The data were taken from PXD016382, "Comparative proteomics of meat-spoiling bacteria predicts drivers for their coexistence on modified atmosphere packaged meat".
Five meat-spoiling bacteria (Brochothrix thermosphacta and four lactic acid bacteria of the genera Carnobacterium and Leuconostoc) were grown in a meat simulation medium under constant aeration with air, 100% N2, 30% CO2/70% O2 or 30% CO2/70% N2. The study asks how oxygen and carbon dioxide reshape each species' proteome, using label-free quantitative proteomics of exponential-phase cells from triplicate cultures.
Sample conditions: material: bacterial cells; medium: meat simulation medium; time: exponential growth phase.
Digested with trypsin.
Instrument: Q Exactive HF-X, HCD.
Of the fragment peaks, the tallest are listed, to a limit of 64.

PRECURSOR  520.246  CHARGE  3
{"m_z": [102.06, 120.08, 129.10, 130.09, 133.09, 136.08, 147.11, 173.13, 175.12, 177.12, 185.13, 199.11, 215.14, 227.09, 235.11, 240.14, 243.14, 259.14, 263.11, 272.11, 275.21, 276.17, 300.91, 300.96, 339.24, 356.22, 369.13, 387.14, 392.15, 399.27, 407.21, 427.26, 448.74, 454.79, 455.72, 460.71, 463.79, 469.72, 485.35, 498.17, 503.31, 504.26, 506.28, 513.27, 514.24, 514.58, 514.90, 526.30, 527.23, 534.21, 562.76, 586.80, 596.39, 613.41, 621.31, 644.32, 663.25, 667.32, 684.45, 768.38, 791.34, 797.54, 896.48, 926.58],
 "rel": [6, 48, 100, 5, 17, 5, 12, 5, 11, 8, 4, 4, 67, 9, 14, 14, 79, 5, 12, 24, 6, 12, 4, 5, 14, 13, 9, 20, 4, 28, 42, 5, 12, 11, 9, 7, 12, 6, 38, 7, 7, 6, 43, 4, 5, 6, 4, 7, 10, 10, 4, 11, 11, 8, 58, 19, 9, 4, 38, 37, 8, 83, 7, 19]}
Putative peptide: C(pyrocam)KDFEKFDVMTR
Certainty: more likely than not, 75%
Runners-up: nothing close
Observed mass: 1557.716 Da
Peaks accounted for:
- immonium E, 102.06
- immonium F, 120.08
- y1, 175.12
- y2-NH3, 259.14
- b2, 272.11
- y2, 276.17
- b3-H2O, 369.13
- b3, 387.14
- int. DFE, 392.15
- y3, 407.21
- y7++, 448.74
- b7-H2O++, 460.71
- b7++, 469.72
- y8-H2O++, 504.26
- y4, 506.28
- y8++, 513.27
- precursor-H2O+++, 514.24
- precursor-H2O+++ isotope, 514.58
- b8++, 527.23
- b4, 534.21
- y9++, 586.80
- y5, 621.31
- y10++, 644.32
- b5, 663.25
- y6, 768.38
- b6, 791.34
- y7, 896.48